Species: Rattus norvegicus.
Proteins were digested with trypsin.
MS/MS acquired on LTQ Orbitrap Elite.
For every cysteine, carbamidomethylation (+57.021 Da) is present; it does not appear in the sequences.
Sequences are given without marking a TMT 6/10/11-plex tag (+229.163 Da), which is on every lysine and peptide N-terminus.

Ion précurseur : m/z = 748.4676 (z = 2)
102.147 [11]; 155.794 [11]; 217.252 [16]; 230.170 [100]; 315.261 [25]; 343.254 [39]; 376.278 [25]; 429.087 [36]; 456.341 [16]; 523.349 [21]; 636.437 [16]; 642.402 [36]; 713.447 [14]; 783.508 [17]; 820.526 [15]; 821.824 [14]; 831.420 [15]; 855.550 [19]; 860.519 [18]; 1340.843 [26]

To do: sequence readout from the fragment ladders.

Converting the precursor at m/z 748.4676 (2+) to neutral mass gives 1494.921 Da.

Reading from the C-terminal end, the y series starts at water plus a proton (19.018):
y1 376.278: +357.260 = K(+229.16)
y2 523.349: +147.071 = F
y3 636.437: +113.088 = L/I
y4 783.508: +147.071 = F
Intact peptide (MH+) less the final y ion: 712.42 = an unread stretch

b series, read from the N-terminus, starting from a proton (1.007):
b1 343.254: +342.247 = L/I with the terminal +229.16
b2 456.341: +113.087 = L/I
b ion 642.402: +186.061 = a gap that may be W, or A + D, or E + G (this step gives no order)
b ion 713.447: +71.045 = A
b ion 860.519: +147.072 = F
Gap from the last b ion to MH+ - H2O: 617.40 = an unread stretch

So far the sequence reads LL[186.061]AFLFK, with masses in place of the unread parts. Read L as L or I.

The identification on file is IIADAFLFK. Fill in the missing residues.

186.061 Da is AD, whose residues add up to 186.064.
The whole peptide comes to 1494.922 Da, against 1494.921 measured.

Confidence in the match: 99%
Identified fragments: cleaved tag = 230.170 | b1 = 343.254 | b4 = 642.402 | a1 = 315.261 | y1 = 376.278 | y2 = 523.349 | b6 = 860.519 | y4 = 783.508 | b2 = 456.341 | y3 = 636.437 | b5 = 713.447